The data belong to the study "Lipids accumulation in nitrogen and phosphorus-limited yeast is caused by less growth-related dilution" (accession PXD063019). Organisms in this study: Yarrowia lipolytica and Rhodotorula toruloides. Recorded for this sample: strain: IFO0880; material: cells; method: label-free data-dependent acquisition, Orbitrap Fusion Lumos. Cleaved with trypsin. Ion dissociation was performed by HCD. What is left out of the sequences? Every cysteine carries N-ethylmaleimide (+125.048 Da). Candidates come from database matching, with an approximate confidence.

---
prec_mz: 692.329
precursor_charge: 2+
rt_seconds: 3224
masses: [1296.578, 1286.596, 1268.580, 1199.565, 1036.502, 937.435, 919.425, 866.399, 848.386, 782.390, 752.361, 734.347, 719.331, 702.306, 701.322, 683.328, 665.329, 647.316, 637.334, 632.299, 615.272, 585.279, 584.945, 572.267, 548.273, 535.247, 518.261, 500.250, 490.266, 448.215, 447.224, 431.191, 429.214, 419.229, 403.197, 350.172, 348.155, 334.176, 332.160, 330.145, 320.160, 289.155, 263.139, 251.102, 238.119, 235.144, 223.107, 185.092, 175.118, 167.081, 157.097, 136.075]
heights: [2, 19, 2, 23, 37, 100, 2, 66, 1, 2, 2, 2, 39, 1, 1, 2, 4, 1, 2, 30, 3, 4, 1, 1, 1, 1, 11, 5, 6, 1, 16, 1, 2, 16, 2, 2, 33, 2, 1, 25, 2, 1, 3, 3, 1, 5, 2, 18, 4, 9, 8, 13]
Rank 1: PSYVAFSPSSGER [0.99]
Modifications: none
Monoisotopic mass: 1382.6466 Da
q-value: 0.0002
Neutral mass: 1382.643 Da
Peptide ends: one end was not made by the enzyme
Assigned peaks: 136.08 is immonium Y; 157.10 is a2; 167.08 is b2-H2O; 175.12 is y1; 185.09 is b2; 223.11 is internal SY-CO; 235.14 is internal YV-CO; 251.10 is internal SY; 263.14 is internal YV; 320.16 is a3; 330.15 is b3-H2O; 332.16 is internal FSP; 334.18 is internal YVA; 348.16 is b3; 350.17 is internal SYV; 403.20 is internal AFSP; 419.23 is a4; 429.21 is b4-H2O; 431.19 is y4-NH3; 447.22 is b4; 448.22 is y4; 490.27 is a5; 500.25 is b5-H2O; 518.26 is b5; 535.25 is y5; 615.27 is y6-NH3; 632.30 is y6; 637.33 is a6; 647.32 is b6-H2O; 665.33 is b6; 683.33 is prec-H2O^2+; 701.32 is y7-H2O; 702.31 is y7-NH3; 719.33 is y7; 734.35 is b7-H2O; 752.36 is b7; 848.39 is y8-H2O; 866.40 is y8; 919.43 is y9-H2O; 937.44 is y9; 1036.50 is y10; 1199.57 is y11; 1268.58 is y12-H2O; 1286.60 is y12